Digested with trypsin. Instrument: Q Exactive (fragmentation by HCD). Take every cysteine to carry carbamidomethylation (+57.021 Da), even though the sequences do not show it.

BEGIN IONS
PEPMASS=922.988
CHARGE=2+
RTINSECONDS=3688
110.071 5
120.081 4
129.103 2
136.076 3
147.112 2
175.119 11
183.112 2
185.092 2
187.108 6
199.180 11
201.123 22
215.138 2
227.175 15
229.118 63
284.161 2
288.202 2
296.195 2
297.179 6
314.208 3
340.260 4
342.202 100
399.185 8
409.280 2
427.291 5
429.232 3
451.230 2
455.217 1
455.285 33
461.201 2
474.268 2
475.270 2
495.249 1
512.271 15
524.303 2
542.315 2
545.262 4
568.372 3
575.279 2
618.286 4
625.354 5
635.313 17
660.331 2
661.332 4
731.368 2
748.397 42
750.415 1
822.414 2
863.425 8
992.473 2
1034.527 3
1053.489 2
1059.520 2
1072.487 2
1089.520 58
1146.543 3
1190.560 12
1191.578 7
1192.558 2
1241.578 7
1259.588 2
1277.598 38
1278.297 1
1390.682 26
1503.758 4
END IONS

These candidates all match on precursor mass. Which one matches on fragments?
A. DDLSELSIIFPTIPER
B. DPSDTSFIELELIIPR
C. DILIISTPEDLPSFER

Selected: C, DILIISTPEDLPSFER.

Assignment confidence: secure
Matched peaks: 175.119 y1, 451.230 y3, 635.313 y5, 748.397 y6, 863.425 y7, 992.473 y8, 1089.520 y9, 545.262 y9++, 1190.560 y10, 1277.598 y11, 1390.682 y12, 1503.758 y13, 229.118 b2, 342.202 b3, 455.285 b4, 568.372 b5, 618.286 y5-NH3, 731.368 y6-NH3, 1072.487 y9-NH3, 1259.588 y11-H2O, 201.123 a2, 314.208 a3, 427.291 a4, 185.092 int PS, 199.180 int IL-CO, 227.175 int IL, 340.260 int ILI, 461.201 int PSFE, 120.081 immonium F